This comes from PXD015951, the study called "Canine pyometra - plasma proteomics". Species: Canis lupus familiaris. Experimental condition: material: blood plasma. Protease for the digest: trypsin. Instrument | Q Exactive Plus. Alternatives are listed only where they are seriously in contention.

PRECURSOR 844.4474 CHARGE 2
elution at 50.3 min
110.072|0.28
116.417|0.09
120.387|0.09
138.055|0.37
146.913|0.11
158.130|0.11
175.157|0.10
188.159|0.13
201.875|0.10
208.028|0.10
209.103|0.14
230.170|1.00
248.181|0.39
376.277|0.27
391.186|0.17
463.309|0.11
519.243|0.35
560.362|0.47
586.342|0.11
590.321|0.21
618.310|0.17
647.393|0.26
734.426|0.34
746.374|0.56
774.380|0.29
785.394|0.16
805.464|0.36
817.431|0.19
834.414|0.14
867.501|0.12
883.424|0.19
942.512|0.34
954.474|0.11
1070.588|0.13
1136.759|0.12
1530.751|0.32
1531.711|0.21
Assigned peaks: 110.072 is imm(H); 209.103 is int(HA); 230.170 is whole tag; 376.277 is y1; 463.309 is y2; 519.243 is b2; 560.362 is y3; 590.321 is a3; 618.310 is b3; 647.393 is y4; 734.426 is y5; 746.374 is b4; 805.464 is y6; 883.424 is b5; 942.512 is y7; 954.474 is b6; 1070.588 is y8
Interpretation: [TMT6plex]-C[Carbamidomethyl]Q[Deamidated]VQHASSPSK[TMT6plex]
Confidence: firm
PTMs: a TMT 6/10/11-plex tag on the N-terminus, carbamidomethylation on C1, deamidation on Q2 and a TMT 6/10/11-plex tag on K11
Monoisotopic mass: 1686.8765 Da
Share of listed intensity explained: 61%
Bonds covered: 9 of 10
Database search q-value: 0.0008
Measured neutral mass: 1686.880 Da